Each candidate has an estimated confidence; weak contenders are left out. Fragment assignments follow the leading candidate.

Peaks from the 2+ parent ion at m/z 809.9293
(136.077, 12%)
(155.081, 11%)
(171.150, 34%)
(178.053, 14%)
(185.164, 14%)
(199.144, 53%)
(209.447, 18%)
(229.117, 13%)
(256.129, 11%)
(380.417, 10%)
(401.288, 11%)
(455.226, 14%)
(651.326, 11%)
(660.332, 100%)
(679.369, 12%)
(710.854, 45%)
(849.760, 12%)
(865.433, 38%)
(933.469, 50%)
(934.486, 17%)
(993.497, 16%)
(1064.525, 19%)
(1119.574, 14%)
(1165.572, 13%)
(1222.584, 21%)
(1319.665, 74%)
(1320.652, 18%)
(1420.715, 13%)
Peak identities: immonium Y 136.077, int PG 155.081, a2 171.150, b2 199.144, int DL 229.117, int TPG 256.129, y3 401.288, int PGTAQ 455.226, y12-H2O++ 651.326, y12++ 660.332, y5 679.369, y13++ 710.854, y7 865.433, y8 993.497, y9 1064.525, y10 1165.572, y11 1222.584, y12 1319.665, y13 1420.715
Sequence: VVTPGTAQDAYDLLR
How sure: almost certain, 99%
Next best: none in contention
Chemical formula: C71H115N19O24
Mass error: +4.8 ppm
Share of listed intensity explained: 76%
Bond coverage: 9 of 14
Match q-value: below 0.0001
Organism: Amycolatopsis mediterranei
Observed mass: 1617.844 Da
Residues the ladder does not order: D9-A10, Y11-D12, L13-R15

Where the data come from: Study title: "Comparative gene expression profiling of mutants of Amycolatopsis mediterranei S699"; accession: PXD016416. This one is from Amycolatopsis mediterranei S699. Proteins were digested with trypsin. For these measurements the instrument was Q Exactive.